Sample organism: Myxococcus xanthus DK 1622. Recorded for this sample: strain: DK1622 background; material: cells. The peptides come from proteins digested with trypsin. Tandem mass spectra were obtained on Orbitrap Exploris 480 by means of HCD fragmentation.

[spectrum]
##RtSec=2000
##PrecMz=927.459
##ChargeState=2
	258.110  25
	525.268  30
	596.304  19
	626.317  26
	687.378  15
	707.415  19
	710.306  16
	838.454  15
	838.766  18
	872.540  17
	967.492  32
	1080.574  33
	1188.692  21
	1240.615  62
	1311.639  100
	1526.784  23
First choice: GAEATLAC[Carbamidomethyl]IEMVNLYAK [0.90]
Modifications: carbamidomethylation on C8
Chemical formula: C80H132N20O26S2
Explained intensity: 71%
Cleavages seen: 7 of 16
Protein match: 6,7-dimethyl-8-ribityllumazine synthase (ribH, Q1D349)
Taxon: Myxococcus xanthus
Neutral mass: 1852.903 Da
Assigned peaks:
* 1311.639 = y11
* 1240.615 = y10
* 1080.574 = y9
* 967.492 = y8
* 525.268 = b6-H2O
* 258.110 = b3
* 707.415 = y6
* 596.304 = b7-H2O
* 838.454 = y7